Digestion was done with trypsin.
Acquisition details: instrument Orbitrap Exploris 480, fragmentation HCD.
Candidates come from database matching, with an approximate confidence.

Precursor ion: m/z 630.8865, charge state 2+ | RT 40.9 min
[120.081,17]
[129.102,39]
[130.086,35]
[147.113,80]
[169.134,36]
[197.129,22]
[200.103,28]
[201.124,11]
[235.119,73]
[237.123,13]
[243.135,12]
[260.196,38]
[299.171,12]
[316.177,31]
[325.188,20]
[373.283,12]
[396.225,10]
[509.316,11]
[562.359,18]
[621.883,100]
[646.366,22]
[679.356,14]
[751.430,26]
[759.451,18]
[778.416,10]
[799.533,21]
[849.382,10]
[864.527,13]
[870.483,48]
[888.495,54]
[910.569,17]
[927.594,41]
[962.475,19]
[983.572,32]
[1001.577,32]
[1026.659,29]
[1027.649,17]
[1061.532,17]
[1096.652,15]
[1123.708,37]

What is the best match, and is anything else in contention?
- HPVQALLEIIK: 0.99

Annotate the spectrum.
129.102 = y1-H2O, 130.086 = y1-NH3, 147.113 = y1, 169.134 = int. PV-CO, 197.129 = int. PV, 200.103 = int. QA, 235.119 = b2, 243.135 = int. LE, 260.196 = y2, 299.171 = int. VQA, 316.177 = b3-H2O, 325.188 = int. PVQ, 373.283 = y3, 396.225 = int. PVQA, 562.359 = y10²⁺, 621.883 = precursor-H2O²⁺, 646.366 = b6, 759.451 = b7, 799.533 = y7, 870.483 = b8-H2O, 888.495 = b8, 910.569 = y8-NH3, 927.594 = y8, 983.572 = b9-H2O, 1001.577 = b9, 1026.659 = y9, 1096.652 = b10-H2O, 1123.708 = y10